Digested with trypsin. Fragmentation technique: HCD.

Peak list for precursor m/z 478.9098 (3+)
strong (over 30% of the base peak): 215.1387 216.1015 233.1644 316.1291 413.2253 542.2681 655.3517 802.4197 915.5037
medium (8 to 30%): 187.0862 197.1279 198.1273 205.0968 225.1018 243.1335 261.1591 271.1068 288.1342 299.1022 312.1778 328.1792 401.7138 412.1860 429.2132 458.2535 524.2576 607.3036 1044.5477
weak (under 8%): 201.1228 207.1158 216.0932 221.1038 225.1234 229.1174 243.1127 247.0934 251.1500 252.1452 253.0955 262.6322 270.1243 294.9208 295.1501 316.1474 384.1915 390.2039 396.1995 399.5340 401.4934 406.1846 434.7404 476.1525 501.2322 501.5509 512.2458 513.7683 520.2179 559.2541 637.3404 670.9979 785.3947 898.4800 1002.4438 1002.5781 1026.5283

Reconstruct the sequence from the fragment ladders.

The precursor's neutral mass is 1433.708 Da, given m/z 478.9098 and charge 3+.

y series from the C-terminal end, starting value H2O + H+ (19.018):
y2 312.1778: +293.1600 = maybe H + R; order not shown
y3 413.2253: +101.0475 = T
y4 542.2681: +129.0428 = E
y5 655.3517: +113.0836 = L/I
y6 802.4197: +147.0680 = F
y7 915.5037: +113.0840 = L/I
y8 1044.5477: +129.0440 = E
MH+ exceeds the last y ion by 390.17, corresponding to an unresolved gap

b series, read from the N-terminus, starting from a proton (1.007):
b2 205.0968: +204.0895 = maybe F + G; order not shown
b4 520.2179: +315.1211 = maybe E + W; order not shown

Across the two ladders, b 205.0968 to the complement of y 1044.5477: 186.08 = W

So far the sequence reads <gap 204.0895>WELFLET<gap 293.1600>, with masses in place of the unread parts. Read L as L or I.

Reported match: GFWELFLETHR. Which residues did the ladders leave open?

204.0895 Da is GF, whose residues add up to 204.090.
293.1600 Da is HR, whose residues add up to 293.160.
Calculated mass 1433.709 Da; observed 1433.708 Da.

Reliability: very strong, 99%
Ions assigned: 187.0862 -> b2-H2O; 205.0968 -> b2; 207.1158 -> y3 2+; 215.1387 -> int EL-CO; 225.1234 -> int EL-H2O; 233.1644 -> int LF-CO; 243.1335 -> int EL; 261.1591 -> int LF; 262.6322 -> y4-H2O 2+; 288.1342 -> int WE-CO; 295.1501 -> y2-NH3; 312.1778 -> y2; 316.1291 -> int WE; 328.1792 -> y5 2+; 390.2039 -> int ELF; 396.1995 -> y3-NH3; 401.7138 -> y6 2+; 413.2253 -> y3; 429.2132 -> int WEL; 458.2535 -> y7 2+; 513.7683 -> y8-H2O 2+; 520.2179 -> b4; 524.2576 -> y4-H2O; 542.2681 -> y4; 607.3036 -> y9-NH3 2+; 637.3404 -> y5-H2O; 655.3517 -> y5; 785.3947 -> y6-NH3; 802.4197 -> y6; 898.4800 -> y7-NH3; 915.5037 -> y7; 1026.5283 -> y8-H2O; 1044.5477 -> y8